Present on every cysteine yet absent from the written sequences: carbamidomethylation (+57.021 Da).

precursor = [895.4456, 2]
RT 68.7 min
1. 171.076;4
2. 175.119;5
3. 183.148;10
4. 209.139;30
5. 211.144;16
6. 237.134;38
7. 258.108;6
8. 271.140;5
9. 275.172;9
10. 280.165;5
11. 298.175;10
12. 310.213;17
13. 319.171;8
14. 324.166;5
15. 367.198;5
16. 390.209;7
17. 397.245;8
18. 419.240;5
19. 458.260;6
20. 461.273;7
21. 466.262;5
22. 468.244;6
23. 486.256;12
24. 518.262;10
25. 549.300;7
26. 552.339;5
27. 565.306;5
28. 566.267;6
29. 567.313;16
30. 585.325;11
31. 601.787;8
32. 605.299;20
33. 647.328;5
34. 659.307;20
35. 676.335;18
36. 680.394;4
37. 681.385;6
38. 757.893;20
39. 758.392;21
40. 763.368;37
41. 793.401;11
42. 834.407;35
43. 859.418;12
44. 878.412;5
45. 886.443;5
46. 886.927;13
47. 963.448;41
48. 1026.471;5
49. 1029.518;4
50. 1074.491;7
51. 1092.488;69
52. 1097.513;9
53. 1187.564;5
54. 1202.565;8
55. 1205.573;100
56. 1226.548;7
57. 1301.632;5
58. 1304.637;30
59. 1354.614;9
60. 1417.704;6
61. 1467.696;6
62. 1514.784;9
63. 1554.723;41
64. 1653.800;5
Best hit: TSSPLVLEEASASQAGSR - 99%
Modifications: none | Chemical formula: C73H124N22O30 | Intensity explained: 69% | Bond coverage: 13 of 17 | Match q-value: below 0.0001 | Measured neutral mass: 1788.877 Da | Order taken from the database: T1-S3, P4-L5, G16-S17
Peak assignments: {"y1": 175.119, "y3": 319.171, "y4": 390.209, "y5": 518.262, "y6": 605.299, "y7": 676.335, "y8": 763.368, "y9": 834.407, "y10": 963.448, "y11": 1092.488, "y12": 1205.573, "y13": 1304.637, "y15": 1514.784, "y15 2+": 757.893, "b5": 486.256, "b6": 585.325, "y7-NH3": 659.307, "y11-H2O": 1074.491, "y12-H2O": 1187.564, "b2-H2O": 171.076, "b3-H2O": 258.108, "b5-H2O": 468.244, "b6-H2O": 567.313, "b7-H2O": 680.394, "a5": 458.260, "precursor-H2O 2+": 886.443, "precursor-NH3 2+": 886.927, "internal-PL-CO": 183.148, "internal-PL": 211.144, "internal-SPL-H2O": 280.165, "internal-SPL": 298.175, "internal-PLV": 310.213, "internal-SPLV": 397.245, "internal-PLVLE": 552.339, "y15 2+ 13C": 758.392}

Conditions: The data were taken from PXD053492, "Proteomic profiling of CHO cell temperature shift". Sample species: Cricetulus griseus. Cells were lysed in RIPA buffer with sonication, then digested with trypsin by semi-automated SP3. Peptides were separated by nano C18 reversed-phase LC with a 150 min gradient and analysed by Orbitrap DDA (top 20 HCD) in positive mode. Sample conditions: strain: CHO-K1 (monoclonal antibody producing); material: cells; medium: SFM-II; treatment: 37 °C (no shift). Cleaved with trypsin. Which instrument and fragmentation? Orbitrap Eclipse and HCD.